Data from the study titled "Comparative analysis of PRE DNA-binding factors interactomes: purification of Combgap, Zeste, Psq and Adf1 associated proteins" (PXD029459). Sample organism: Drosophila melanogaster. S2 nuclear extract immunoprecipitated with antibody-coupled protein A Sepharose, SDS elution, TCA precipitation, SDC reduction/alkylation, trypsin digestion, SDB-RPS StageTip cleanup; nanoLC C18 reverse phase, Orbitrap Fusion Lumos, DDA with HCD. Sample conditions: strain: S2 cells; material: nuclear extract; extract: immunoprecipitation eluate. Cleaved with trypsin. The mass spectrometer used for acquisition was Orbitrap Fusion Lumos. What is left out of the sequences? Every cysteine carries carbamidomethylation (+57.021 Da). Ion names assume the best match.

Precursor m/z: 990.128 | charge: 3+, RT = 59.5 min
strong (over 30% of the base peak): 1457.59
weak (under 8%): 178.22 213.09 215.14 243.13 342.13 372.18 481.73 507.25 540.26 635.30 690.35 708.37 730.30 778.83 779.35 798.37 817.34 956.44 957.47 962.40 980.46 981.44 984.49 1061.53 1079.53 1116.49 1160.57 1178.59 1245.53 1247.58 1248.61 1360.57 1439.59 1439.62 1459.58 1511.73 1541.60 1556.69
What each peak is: 1457.59 = y12; 1439.59 = y12-H2O; 1556.69 = y13; 1116.49 = y9; 1245.53 = y10; 798.37 = y6; 956.44 = y8; 1079.53 = b10; 1360.57 = y11; 778.83 = y13^2; 372.18 = b3; 1178.59 = b11; 980.46 = b9; 1160.57 = b11-H2O; 540.26 = b5-H2O; 1061.53 = b10-H2O; 342.13 = internal-PDE; 243.13 = b2; 507.25 = y4; 213.09 = internal-PD; 215.14 = a2
Candidate sequences: {"LEEVSTGTYVVSFVPDECGTYQCSIK": "near certain"}
Mods: only the fixed ones
Explained intensity: 79%
Bonds covered: 13 of 25
Protein match: Filamin-A (cher, Q9VEN1)
Location: 1177-1202
Protein's organism: Drosophila melanogaster
Measured neutral mass: 2967.362 Da